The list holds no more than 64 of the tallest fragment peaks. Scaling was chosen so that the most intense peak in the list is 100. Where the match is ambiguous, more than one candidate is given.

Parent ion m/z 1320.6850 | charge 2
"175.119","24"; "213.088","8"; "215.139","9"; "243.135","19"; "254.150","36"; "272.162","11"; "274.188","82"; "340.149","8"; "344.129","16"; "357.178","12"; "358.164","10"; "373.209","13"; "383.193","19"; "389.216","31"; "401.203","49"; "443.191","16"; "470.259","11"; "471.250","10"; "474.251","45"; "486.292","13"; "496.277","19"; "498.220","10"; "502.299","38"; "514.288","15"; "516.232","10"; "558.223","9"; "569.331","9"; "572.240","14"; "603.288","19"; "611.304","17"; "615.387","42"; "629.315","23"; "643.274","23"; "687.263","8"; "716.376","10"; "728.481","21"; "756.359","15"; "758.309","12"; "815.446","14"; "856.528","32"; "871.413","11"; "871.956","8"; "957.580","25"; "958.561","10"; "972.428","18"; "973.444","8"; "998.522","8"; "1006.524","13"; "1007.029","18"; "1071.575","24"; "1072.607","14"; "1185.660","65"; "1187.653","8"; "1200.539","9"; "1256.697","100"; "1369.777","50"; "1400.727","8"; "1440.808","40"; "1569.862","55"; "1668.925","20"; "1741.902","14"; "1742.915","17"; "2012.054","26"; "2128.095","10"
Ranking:
- GTIELDPDMVEALANNTGAIILDVR: secure, 99%
Modifications: none
Theoretical neutral mass: 2639.3476 Da
Error: +3.0 ppm
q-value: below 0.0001
Species: Cellulophaga lytica
Observed mass: 2639.355 Da
Explained peaks:
175.119: y1
213.088: int(DP)
215.139: int(TI)
243.135: int(IE)
254.150: b3-H2O
272.162: b3
274.188: y2
340.149: int(ELD-H2O)
344.129: int(PDM)
358.164: int(ELD)
373.209: a4
383.193: b4-H2O
389.216: y3
401.203: b4
486.292: a5
496.277: b5-H2O
502.299: y4
514.288: b5
572.240: int(PDMVE)
611.304: b6-H2O
615.387: y5
629.315: b6
643.274: int(PDMVEA)
728.481: y6
856.528: y8
957.580: y9
972.428: b9
1006.524: y19++
1007.029: y19++ M+1
1185.660: y11
1200.539: b11
1256.697: y12
1369.777: y13
1440.808: y14
1569.862: y15
1668.925: y16
2012.054: y19

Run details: Organisms in this study: Cellulophaga lytica and Pseudosulfitobacter pseudonitzschiae. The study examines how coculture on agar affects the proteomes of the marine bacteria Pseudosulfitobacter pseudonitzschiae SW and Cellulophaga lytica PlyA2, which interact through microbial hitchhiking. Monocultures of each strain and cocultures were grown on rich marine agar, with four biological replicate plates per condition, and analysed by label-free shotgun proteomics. Recorded for this sample: material: cells from agar colonies; medium: RMAR agar (1.2% agar). Peptides were produced with trypsin as the protease. Instrument = Orbitrap Exploris 480; fragmentation = HCD.